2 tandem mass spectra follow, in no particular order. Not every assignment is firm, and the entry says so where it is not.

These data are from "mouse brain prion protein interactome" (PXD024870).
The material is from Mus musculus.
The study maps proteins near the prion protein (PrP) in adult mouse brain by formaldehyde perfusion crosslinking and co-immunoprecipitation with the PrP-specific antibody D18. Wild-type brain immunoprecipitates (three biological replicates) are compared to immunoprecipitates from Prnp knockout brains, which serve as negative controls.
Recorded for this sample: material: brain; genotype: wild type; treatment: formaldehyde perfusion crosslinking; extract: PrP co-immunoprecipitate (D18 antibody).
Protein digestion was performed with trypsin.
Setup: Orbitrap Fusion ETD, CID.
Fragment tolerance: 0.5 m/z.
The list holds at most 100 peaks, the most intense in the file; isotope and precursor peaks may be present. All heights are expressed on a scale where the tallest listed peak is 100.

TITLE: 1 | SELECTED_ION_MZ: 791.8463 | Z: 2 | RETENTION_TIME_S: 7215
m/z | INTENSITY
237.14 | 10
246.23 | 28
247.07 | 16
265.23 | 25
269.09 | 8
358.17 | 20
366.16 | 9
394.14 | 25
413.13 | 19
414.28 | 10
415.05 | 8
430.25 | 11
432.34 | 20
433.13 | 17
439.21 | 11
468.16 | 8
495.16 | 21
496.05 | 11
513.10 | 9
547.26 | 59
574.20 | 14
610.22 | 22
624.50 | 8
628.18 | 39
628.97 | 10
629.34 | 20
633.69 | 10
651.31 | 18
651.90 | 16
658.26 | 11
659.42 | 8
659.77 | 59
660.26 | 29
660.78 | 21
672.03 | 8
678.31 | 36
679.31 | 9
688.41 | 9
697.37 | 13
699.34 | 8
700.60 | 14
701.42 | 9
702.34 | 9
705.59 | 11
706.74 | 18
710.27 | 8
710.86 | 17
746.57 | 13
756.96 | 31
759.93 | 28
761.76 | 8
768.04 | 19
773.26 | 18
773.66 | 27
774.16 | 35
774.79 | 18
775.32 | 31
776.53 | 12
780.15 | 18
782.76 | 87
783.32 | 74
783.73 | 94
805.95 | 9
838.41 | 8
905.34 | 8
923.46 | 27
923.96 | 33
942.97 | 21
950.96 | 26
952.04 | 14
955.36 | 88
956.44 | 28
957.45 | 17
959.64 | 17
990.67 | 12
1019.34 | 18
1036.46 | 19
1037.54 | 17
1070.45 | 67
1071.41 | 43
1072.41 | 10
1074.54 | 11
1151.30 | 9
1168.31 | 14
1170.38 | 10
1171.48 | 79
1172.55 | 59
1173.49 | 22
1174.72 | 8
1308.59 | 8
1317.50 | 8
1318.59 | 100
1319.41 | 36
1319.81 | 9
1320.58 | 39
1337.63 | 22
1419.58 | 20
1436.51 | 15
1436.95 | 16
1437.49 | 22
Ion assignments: 246.23 y2 +VK, 432.34 y3 +W, 547.26 y4 +D, 678.31 y5 +M, 955.36 y7 +YN, 1070.45 y8 +D, 1171.48 y9 +T, 1318.59 y10 +F, 659.77 y10++, 1419.58 y11 +T, 710.27 y11++, 265.23 b2 +YT, 513.10 b4 +FT, 628.18 b5 +D, 905.34 b7 +YN, 1036.46 b8 +M, 1337.63 b10 +DW, 1436.51 b11 +V, 394.14 b3-H2O, 495.16 b4-H2O, 610.22 b5-H2O, 773.26 b6-H2O, 1019.34 b8-NH3, 237.14 a2, 782.76 p-H2O++, 679.31 y5 M+1, 956.44 y7 M+1, 1071.41 y8 M+1, 1172.55 y9 M+1, 1319.41 y10 M+1
Top hit: YTFTDYNMDWVK [near certain]

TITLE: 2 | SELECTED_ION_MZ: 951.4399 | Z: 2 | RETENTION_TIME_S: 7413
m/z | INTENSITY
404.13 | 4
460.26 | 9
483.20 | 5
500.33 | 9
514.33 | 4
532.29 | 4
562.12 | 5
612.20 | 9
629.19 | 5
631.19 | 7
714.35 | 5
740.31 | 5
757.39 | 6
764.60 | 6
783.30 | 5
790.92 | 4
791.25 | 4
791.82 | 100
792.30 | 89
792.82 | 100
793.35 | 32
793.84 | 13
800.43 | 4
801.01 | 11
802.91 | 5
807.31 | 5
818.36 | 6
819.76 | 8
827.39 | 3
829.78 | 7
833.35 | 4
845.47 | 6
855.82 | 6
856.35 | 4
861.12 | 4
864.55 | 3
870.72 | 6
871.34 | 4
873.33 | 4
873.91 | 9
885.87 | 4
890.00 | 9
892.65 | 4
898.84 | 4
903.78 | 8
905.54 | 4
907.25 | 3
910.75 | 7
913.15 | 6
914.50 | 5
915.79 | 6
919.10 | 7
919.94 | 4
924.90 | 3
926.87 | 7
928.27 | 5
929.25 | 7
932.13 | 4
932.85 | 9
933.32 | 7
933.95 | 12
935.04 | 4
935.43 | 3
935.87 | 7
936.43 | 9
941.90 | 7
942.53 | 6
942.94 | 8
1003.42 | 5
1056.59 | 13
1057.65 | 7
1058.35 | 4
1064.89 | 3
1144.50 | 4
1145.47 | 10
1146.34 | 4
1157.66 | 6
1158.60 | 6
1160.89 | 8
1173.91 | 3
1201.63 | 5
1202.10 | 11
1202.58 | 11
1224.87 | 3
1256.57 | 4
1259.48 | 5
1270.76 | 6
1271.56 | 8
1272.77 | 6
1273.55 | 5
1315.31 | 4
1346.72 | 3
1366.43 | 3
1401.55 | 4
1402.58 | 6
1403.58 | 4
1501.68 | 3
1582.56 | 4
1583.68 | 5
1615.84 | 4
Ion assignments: 460.26 y4, 1501.68 y13, 1615.84 y14 +N, 500.33 b5, 845.47 b8 +EQ(deam)S, 514.33 y5-NH3, 1256.57 y11-NH3, 483.20 b5-NH3, 612.20 b6-NH3, 740.31 b7-H2O, 827.39 b8-H2O
Top hit: NATNVEQ(deam)SFM(ox)TMAAEIK [toss-up]; else NATNVEQ(deam)SFMTM(ox)AAEIK [long shot]